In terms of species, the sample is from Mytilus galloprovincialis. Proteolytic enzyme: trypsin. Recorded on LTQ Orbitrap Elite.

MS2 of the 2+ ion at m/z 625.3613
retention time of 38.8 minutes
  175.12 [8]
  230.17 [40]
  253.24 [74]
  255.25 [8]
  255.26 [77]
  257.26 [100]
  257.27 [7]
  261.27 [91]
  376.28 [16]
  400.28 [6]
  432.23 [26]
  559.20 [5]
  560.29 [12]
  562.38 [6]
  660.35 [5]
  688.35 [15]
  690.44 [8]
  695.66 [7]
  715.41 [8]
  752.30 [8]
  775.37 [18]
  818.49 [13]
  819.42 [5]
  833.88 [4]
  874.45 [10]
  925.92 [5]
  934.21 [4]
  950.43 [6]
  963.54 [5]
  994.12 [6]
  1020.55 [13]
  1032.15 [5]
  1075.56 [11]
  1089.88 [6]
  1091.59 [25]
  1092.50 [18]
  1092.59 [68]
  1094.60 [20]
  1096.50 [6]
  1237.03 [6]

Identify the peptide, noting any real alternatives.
{"[TMT6plex]-SDQQSVK[TMT6plex]": "firm, 98%"}

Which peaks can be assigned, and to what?
intact tag	230.17
y1	376.28
b2	432.23
b3	560.29
y3	562.38
a4	660.35
b4	688.35
y4	690.44
b5	775.37
y5	818.49
b6	874.45

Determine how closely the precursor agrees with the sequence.
Using the theoretical m/z of 625.3613, one obtains an error of +0.1 ppm.